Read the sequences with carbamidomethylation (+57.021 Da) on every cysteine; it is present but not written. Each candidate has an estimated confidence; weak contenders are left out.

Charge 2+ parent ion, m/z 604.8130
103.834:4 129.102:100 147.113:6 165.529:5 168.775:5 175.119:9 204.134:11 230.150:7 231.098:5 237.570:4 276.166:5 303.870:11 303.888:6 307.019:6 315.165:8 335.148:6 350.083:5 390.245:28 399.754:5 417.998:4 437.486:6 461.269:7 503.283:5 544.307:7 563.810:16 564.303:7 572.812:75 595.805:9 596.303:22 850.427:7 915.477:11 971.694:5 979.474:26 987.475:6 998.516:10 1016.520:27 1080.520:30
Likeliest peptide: KTEEIM(ox)KEGK
Confidence: 0.99
PTMs: oxidation on M6 | Molecular formula: C50H89N13O19S | Theoretical neutral mass: 1207.6118 Da | Mass error: -0.3 ppm | Matched intensity: 72% | Bond coverage: 6 of 9 | Protein match: Acyl-coenzyme A diphosphatase NUDT19 (NUDT19, A8MXV4) | Species: Homo sapiens | Neutral mass: 1207.611 Da
Annotated peaks:
* 129.102 = y1-H2O+
* 147.113 = y1+
* 204.134 = y2+
* 230.150 = b2+
* 315.165 = y3-H2O+
* 461.269 = y4+
* 544.307 = y5-CH4SO+
* 572.812 = prec-CH4SO++
* 595.805 = prec-H2O++
* 596.303 = prec-NH3++
* 850.427 = y7+
* 915.477 = y8-CH4SO+
* 979.474 = y8+
* 987.475 = b8-H2O+
* 998.516 = b9-CH4SO+
* 1016.520 = y9-CH4SO+
* 1080.520 = y9+

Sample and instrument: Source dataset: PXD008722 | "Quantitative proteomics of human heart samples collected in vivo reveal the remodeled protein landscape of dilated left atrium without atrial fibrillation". Source organism: Homo sapiens. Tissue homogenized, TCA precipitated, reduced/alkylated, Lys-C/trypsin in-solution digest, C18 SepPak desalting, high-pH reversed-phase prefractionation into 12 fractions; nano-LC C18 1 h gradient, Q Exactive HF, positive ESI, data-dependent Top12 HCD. Digested with trypsin. Fragmentation = HCD.